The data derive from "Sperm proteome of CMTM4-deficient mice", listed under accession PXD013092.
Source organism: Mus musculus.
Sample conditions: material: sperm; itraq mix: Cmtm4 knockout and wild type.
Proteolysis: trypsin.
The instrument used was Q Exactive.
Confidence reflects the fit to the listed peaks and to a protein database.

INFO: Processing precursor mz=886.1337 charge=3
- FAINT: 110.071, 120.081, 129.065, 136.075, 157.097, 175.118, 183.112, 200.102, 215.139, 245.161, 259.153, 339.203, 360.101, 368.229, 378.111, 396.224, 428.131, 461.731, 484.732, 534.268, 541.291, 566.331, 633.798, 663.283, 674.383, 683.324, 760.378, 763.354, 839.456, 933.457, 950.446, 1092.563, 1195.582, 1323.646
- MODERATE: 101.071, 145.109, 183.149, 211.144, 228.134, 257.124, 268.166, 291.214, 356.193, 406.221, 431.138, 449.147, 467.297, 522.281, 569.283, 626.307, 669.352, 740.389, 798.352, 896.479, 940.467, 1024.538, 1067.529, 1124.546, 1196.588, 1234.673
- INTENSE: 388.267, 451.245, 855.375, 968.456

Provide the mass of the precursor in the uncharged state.
2655.379 Da, i.e. (m/z − 1.00728) × 3.

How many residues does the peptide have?
Residue count: 24.

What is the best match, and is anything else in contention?
[+144.1021]-NFYGGN[+0.9840]GIVGAQVPLGAGVAFAC[+57.0215]K[+144.1021]
Estimated probability: 0.99
Other candidates: none found

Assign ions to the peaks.
855.375 = b7 | 968.456 = b8 | 451.245 = y2 | 1234.673 = y11 | 740.389 = y5 | 522.281 = y3 | 798.352 = b6 | 669.352 = y4 | 291.214 = y1 | 183.149 = PL-CO internal | 569.283 = b3 | 1067.529 = b9 | 1024.538 = y9 | 940.467 = a8 | 896.479 = y7 | 406.221 = b2 | 101.071 = immonium Q | 268.166 = PLG internal | 1124.546 = b10 | 257.124 = GAQ internal | 626.307 = b4 | 145.109 = intact tag | 356.193 = VGAQ internal | 211.144 = PL internal | 228.134 = QV internal | 1196.588 = b11 M+1 | 129.065 = GA internal | 259.153 = b1 | 541.291 = a3 | 136.075 = immonium Y | 157.097 = VG internal | 1323.646 = b12 | 339.203 = PLGA internal | 1195.582 = b11 | 839.456 = y6 | 120.081 = immonium F | 950.446 = b8-H2O | 683.324 = b5 | 200.102 = AQ internal | 396.224 = AQVP internal